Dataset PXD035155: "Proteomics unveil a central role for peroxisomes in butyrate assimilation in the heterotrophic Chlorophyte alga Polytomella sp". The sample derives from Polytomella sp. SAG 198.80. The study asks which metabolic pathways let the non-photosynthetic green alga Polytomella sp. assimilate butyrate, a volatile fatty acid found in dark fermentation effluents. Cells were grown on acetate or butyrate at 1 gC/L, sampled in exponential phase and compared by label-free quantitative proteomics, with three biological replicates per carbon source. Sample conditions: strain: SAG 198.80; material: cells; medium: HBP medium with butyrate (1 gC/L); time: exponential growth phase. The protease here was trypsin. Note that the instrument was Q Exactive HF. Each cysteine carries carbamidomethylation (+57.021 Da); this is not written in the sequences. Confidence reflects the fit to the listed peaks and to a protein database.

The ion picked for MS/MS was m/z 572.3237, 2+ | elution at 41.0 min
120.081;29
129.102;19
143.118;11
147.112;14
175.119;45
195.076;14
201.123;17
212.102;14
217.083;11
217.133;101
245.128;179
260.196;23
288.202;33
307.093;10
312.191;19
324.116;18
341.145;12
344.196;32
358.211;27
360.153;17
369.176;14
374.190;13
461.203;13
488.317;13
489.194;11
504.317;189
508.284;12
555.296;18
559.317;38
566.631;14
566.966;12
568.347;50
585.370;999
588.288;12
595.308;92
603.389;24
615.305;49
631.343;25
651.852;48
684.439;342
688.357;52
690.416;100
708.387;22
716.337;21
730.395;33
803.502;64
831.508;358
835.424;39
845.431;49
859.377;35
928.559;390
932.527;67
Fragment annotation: y4 at 504.317, y6 at 690.416, y7 at 803.502, immonium F at 120.081, y5 at 603.389, y2 at 260.196, y1-H2O at 129.102, b3-NH3 at 324.116, b2 at 212.102, y1 at 147.112, b2-NH3 at 195.076, b3 at 341.145
Rank 1: NPEISVPFLK - 90%
Chemical formula: C54H86N12O15; Share of listed intensity explained: 13%; Backbone bonds with an ion: 7 of 9; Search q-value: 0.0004; From protein: Peptidase M1 leukotriene A4 hydrolase/aminopeptidase C-terminal domain-containing protein (PPAR00522_LOCUS21835, A0A7S0VL87); Position in protein: 39-48; Observed mass: 1142.633 Da; Order not fixed by the main ion series: N1-P2, P7-F8